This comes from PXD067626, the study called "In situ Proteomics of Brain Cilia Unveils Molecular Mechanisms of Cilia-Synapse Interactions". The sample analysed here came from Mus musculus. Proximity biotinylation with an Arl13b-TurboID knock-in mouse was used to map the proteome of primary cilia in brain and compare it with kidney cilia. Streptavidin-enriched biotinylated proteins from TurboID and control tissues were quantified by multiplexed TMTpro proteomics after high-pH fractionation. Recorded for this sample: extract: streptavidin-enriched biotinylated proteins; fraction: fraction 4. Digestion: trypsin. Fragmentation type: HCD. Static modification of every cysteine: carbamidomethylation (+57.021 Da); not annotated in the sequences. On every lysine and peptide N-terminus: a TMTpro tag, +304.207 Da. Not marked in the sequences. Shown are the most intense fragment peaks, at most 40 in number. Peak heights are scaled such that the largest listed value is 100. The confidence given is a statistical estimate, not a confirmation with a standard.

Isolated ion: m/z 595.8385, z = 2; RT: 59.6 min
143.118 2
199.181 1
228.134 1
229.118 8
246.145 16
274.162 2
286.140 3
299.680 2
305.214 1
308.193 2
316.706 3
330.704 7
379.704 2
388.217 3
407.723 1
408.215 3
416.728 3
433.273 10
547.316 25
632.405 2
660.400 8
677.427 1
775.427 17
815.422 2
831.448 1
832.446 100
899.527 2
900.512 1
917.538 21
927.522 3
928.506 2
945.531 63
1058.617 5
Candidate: QNLDGLLN - 99%
Precursor error: -0.2 ppm
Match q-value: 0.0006
Protein: Cytoplasmic dynein 1 heavy chain 1 (Dync1h1, Q9JHU4)
Taxon: Mus musculus
Observed mass: 1189.662 Da
Peak labels:
832.446	b5
945.531	b6
547.316	b2
917.538	a6
775.427	b4
246.145	y2
433.273	b1
660.400	b3
229.118	y2-NH3
1058.617	b7
927.522	b6-H2O
286.140	internal LDG
632.405	a3
928.506	b6-NH3
815.422	b5-NH3
305.214	whole tag
228.134	y2-H2O